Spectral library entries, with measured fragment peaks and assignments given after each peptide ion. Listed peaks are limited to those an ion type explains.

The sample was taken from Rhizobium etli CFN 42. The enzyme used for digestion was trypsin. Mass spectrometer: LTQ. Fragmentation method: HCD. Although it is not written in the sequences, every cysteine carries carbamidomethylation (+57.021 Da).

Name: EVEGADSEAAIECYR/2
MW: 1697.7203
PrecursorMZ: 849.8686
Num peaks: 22
175.119 74 y1
187.072 24 int(EG)
201.124 75 a2
211.108 27 b2-H2O
229.119 30 b2
338.183 13 y2
340.152 15 b3-H2O
373.136 15 int(EGAD)
397.173 25 b4-H2O
468.211 12 b5-H2O
498.213 34 y3
627.257 71 y4
740.341 55 y5
811.379 83 y6
882.415 92 y7
1011.456 42 y8
1098.490 96 y9
1213.517 100 y10
1284.559 29 y11
1341.576 74 y12
1452.602 11 y13-H2O
1470.622 35 y13
Estimated confidence: near certain

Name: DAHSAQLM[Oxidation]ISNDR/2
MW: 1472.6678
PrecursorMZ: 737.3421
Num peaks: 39
110.072 68 imm(H)
175.119 58 y1
209.104 15 int(AH)
225.098 21 int(HS)
296.136 11 a3
306.120 26 b3-H2O
324.131 100 b3
383.168 10 a4
393.152 14 b4-H2O
411.163 44 b4
464.189 27 b5-H2O
482.200 19 b5
491.222 31 y4
604.306 23 y5
610.259 24 b6
612.310 40 y11-CH4SO^2
635.307 19 y11-H2O^2
644.310 65 y11^2
647.831 7 y12-CH4SO^2
670.820 7 y12-H2O^2
679.829 10 y12^2
687.342 32 y6-CH4SO
695.350 14 a7
705.343 65 precursor-CH4SO^2
723.344 20 b7
728.339 25 precursor-H2O^2
728.834 27 precursor-NH3^2
751.342 20 y6
800.426 26 y7-CH4SO
864.425 31 y7
870.378 10 b8
928.486 34 y8-CH4SO
992.483 35 y8
999.524 53 y9-CH4SO
1063.522 48 y9
1086.555 100 y10-CH4SO
1132.545 8 y10-H2O
1133.530 7 y10-NH3
1150.554 90 y10
Estimated confidence: near certain

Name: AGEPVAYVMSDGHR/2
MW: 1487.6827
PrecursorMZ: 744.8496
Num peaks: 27
129.066 10 b2
169.134 42 int(PV-CO)
175.119 34 y1
187.072 7 int(GE)
197.129 31 int(PV)
227.103 15 int(EP)
258.109 14 b3
268.166 34 int(PVA)
284.124 8 int(GEP)
327.167 5 a4
355.162 8 b4
369.200 46 y3
383.193 6 int(GEPV)
431.230 15 int(PVAY)
454.232 12 b5
484.229 5 y4
518.239 7 y9^2
525.269 14 b6
571.259 20 y5
616.299 37 y11^2
688.332 8 b7
702.301 58 y6
801.370 68 y7
964.432 85 y8
1035.470 100 y9
1134.541 28 y10
1231.592 32 y11
Estimated confidence: near certain

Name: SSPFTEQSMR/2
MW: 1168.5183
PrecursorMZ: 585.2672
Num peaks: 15
120.081 6 imm(F)
147.077 10 a2
175.072 9 b2
175.120 21 y1
254.114 4 b3-H2O
346.177 6 int(PFT)
393.192 7 y3
489.230 34 y8-H2O^2
498.236 100 y8^2
521.251 16 y4
650.294 22 y5
751.342 84 y6
880.400 4 y7-H2O
898.411 48 y7
995.464 37 y8
Estimated confidence: near certain